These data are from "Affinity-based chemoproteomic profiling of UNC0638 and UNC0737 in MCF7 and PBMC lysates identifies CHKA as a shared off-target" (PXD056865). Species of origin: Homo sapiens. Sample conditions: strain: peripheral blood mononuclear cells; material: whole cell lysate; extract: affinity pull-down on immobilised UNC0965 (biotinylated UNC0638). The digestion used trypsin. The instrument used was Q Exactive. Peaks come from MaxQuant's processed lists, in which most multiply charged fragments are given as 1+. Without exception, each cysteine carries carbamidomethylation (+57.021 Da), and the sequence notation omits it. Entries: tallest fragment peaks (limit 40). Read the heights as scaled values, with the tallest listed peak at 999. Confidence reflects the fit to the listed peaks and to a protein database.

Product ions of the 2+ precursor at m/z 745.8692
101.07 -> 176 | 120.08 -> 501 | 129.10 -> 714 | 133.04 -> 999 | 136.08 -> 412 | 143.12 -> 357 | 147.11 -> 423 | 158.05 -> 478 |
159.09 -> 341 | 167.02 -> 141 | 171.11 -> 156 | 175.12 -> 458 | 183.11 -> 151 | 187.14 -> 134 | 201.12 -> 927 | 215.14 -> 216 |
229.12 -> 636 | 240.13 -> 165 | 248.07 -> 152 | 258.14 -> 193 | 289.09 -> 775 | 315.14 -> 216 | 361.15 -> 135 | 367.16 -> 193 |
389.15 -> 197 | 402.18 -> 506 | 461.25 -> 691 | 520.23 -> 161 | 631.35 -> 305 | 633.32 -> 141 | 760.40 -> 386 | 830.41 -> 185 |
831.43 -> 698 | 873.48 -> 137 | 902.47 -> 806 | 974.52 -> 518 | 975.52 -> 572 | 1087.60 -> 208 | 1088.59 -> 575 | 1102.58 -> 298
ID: DLCSLAAEGIWQK 0.99
Mods: only the fixed ones
Elemental formula: C65H103N17O21S
Monoisotopic mass: 1489.7235 Da
Error: +0.2 ppm
Bonds covered: 8 of 12
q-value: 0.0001
Source protein: NACHT, LRR and PYD domains-containing protein 1 (NLRP1, Q9C000)
Position in protein: 570-582
Species: Homo sapiens
Residues the ladder does not order: D1-L2, S4-L5, G9-I10, W11-Q12
Peaks accounted for:
101.07 -> 176 = immonium Q | 120.08 -> 501 = unassigned | 129.10 -> 714 = y1-H2O | 133.04 -> 999 = immonium C(cam) | 136.08 -> 412 = unassigned | 143.12 -> 357 = unassigned | 147.11 -> 423 = y1 | 158.05 -> 478 = unassigned |
159.09 -> 341 = immonium W | 167.02 -> 141 = unassigned | 171.11 -> 156 = unassigned | 175.12 -> 458 = unassigned | 183.11 -> 151 = unassigned | 187.14 -> 134 = unassigned | 201.12 -> 927 = a2 | 215.14 -> 216 = unassigned |
229.12 -> 636 = b2 | 240.13 -> 165 = unassigned | 248.07 -> 152 = unassigned | 258.14 -> 193 = y2-NH3 | 289.09 -> 775 = unassigned | 315.14 -> 216 = unassigned | 361.15 -> 135 = a3 | 367.16 -> 193 = unassigned |
389.15 -> 197 = b3 | 402.18 -> 506 = unassigned | 461.25 -> 691 = y3 | 520.23 -> 161 = unassigned | 631.35 -> 305 = y5 | 633.32 -> 141 = unassigned | 760.40 -> 386 = y6 | 830.41 -> 185 = unassigned |
831.43 -> 698 = y7 | 873.48 -> 137 = unassigned | 902.47 -> 806 = y8 | 974.52 -> 518 = unassigned | 975.52 -> 572 = unassigned | 1087.60 -> 208 = unassigned | 1088.59 -> 575 = unassigned | 1102.58 -> 298 = y10